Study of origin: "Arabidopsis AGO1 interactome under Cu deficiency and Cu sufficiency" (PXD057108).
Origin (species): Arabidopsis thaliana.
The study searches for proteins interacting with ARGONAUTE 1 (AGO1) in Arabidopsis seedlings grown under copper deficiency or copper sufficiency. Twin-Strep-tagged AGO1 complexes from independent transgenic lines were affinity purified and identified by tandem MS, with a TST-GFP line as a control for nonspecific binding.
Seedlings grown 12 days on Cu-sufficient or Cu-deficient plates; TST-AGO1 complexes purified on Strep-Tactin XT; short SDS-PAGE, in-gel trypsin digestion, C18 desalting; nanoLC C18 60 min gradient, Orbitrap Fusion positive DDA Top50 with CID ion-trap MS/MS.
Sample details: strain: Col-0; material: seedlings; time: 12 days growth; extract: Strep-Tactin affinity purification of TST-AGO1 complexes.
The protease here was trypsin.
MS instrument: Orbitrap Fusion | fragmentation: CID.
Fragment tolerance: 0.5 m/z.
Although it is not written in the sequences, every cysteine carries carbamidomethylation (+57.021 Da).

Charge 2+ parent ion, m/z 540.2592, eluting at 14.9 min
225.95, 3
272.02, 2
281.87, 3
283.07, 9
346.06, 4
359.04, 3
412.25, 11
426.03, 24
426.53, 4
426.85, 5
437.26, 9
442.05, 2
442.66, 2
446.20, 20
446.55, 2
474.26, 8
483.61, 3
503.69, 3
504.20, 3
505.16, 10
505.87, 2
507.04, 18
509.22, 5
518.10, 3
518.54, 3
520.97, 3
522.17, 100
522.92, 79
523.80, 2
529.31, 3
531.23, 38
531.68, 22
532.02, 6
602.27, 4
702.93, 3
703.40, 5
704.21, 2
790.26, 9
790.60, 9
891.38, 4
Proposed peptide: STTSTQQNGR (confidence 99%)
PTMs: none
Molecular formula: C40H70N16O19
Monoisotopic mass: 1078.5003 Da
Mass error: +3.3 ppm
Matched intensity: 24%
Observed mass: 1078.504 Da
What each peak is: y(3) = 346.06 | y(4) = 474.26 | y(5) = 602.27 | y(6) = 703.40 | y(7) = 790.26 | y(8) = 891.38 | y(8)^2 = 446.20 | y(8)-18^2 = 437.26 | b(3)-18 = 272.02 | b(4)-18 = 359.04 | p-18^2 = 531.23 | y(6) isotope = 704.21